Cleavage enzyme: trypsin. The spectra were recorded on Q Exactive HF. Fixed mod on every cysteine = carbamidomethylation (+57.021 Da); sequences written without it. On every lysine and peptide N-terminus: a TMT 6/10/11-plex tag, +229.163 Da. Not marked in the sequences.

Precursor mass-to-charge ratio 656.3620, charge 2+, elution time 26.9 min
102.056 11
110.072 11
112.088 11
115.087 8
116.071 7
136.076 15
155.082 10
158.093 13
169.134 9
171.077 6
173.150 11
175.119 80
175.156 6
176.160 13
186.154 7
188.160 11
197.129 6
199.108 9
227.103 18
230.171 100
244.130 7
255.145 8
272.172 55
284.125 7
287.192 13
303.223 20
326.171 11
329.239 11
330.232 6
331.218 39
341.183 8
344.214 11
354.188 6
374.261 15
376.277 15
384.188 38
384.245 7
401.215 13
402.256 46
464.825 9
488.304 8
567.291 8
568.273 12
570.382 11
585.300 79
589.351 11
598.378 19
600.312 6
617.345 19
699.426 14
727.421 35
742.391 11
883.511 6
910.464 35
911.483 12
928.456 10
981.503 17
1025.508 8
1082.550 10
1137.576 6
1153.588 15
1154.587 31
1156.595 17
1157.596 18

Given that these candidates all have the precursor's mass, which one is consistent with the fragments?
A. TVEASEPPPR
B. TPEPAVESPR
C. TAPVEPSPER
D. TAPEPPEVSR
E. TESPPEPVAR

Which one? C, TAPVEPSPER. Matched b and y ion counts: 4 for A, 4 for B, 9 for C, 5 for D and 3 for E.

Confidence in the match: 99%
Annotated peaks:
230.171	whole tag
175.119	y1
585.300	y5
402.256	b2
331.218	b1
384.188	y3-NH3
910.464	y8
727.421	b5
303.223	a1
598.378	b4
227.103	internal-EP
981.503	y9
374.261	a2
699.426	a5
158.093	y1-NH3
401.215	y3
568.273	y5-NH3
570.382	a4
112.088	Imm-R-NH3
102.056	Imm-E
326.171	internal-PVE
199.108	internal-EP-CO
169.134	internal-PV-CO
567.291	y5-H2O
384.245	b2-H2O
197.129	internal-PV